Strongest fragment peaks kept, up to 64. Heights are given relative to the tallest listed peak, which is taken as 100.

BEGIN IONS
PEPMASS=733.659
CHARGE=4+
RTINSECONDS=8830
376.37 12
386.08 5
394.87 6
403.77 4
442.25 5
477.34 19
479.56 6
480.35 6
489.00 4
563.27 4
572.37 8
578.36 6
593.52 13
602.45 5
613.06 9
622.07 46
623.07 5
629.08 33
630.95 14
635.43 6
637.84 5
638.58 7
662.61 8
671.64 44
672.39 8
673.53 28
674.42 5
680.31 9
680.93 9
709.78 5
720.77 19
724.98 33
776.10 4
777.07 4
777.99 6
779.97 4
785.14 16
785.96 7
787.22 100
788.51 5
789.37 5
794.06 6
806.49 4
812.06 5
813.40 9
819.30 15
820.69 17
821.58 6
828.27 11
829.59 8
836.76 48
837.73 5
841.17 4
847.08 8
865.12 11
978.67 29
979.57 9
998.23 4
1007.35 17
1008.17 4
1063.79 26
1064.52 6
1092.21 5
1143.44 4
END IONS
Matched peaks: y1 376.37 | y2 477.34 | y3 578.36 | y4 635.43 | y6 806.49 | y11²⁺ 630.95 | y12²⁺ 680.31 | y14²⁺ 794.06 | y15²⁺ 829.59 | b2 442.25 | b11²⁺ 673.53 | b13²⁺ 787.22 | b14²⁺ 836.76 | b15²⁺ 865.12 | b17²⁺ 978.67 | b18²⁺ 1007.35 | b19²⁺ 1063.79 | b20²⁺ 1092.21 | y6-H2O 788.51 | y14-H2O²⁺ 785.14 | y15-H2O²⁺ 820.69
Proposed sequence: (+229.16)-LVSDDLDSSLANLVGNLGIGNGTTK(+229.16) - 99%
PTMs: a TMT 6/10/11-plex tag on the N-terminus and a TMT 6/10/11-plex tag on K25
Molecular formula: C120[13C]8H217N31[15N]2O44
Theoretical neutral mass: 2930.5966 Da
Explained intensity: 48%
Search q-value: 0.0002
Protein: Phosphatidylinositol-binding clathrin assembly protein (Picalm, Q7M6Y3)
Residues: 535-559
Species: Mus musculus
Measured neutral mass: 2930.607 Da

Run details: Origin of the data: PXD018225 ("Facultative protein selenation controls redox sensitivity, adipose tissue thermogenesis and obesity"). The sample analysed here came from Mus musculus. Tissue homogenized with TCEP and iodoacetamide or NEM alkylation, LysC/trypsin digestion, C18 SPE; nanoLC C18 180 min gradient, data-dependent MS/MS on Orbitrap (Fusion/Velos), some experiments with TMT SPS-MS3 quantitation. Peptides were produced with trypsin as the protease. Acquisition details: instrument LTQ Orbitrap Velos, fragmentation CID. Fragment masses are of low resolution, good to about 0.5 m/z.